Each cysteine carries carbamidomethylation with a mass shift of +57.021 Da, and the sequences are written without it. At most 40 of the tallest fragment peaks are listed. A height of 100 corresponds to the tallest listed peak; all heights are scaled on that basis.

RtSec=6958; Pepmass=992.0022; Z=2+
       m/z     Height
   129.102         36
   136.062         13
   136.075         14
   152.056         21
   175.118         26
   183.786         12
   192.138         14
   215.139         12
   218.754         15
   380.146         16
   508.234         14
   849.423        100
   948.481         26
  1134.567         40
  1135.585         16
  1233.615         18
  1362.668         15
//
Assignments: 175.118 is y1, 948.481 is y8, 1233.615 is y10, 1362.668 is y11, 508.234 is b4, 849.423 is b7, 1134.567 is b9, 136.075 is Y immonium
What it could be: {"KTYDLEVWVPAQNTYR": "90%"}
Formula: C91H135N23O27
Error: +0.0 ppm
Backbone bonds with an ion: 7 of 15
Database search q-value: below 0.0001
From protein: Serine--tRNA ligase (serS, B4EV93)
Measured neutral mass: 1981.990 Da
Residues whose order the peaks leave open: K1-D4, P10-Y15

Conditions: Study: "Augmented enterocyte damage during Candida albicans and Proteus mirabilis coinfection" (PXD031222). The study's record names Candida albicans and Proteus mirabilis HI4320. The proteins had been digested by trypsin. Instrument: Q Exactive HF.